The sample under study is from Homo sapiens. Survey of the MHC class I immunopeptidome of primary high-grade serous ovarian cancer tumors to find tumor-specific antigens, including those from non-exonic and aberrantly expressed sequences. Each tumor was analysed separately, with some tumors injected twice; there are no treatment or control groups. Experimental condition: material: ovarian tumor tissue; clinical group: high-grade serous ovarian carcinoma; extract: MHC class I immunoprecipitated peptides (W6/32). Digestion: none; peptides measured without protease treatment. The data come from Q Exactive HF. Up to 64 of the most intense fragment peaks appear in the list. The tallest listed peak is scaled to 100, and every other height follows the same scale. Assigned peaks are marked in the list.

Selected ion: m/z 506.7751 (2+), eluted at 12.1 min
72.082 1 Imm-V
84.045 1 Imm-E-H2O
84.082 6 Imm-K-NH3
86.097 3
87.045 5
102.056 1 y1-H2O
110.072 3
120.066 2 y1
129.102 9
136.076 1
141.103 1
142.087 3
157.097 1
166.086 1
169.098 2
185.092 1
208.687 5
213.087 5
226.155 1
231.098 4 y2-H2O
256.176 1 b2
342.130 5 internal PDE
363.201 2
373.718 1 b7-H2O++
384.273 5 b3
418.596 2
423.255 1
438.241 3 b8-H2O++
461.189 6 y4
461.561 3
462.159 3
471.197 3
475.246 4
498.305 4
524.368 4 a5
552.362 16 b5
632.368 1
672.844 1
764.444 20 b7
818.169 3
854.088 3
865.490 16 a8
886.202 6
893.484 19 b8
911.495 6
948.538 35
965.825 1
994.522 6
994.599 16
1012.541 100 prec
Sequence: RVKPAPDET
Conf.: very high, 98%
PTMs: none | Elemental formula: C43H73N13O15 | Theoretical neutral mass: 1011.5349 Da | Error: +0.7 ppm | Protein: Interleukin enhancer-binding factor 2 (ILF2, Q12905) | Position in protein: 43-51 | Species: Homo sapiens | Measured neutral mass: 1011.536 Da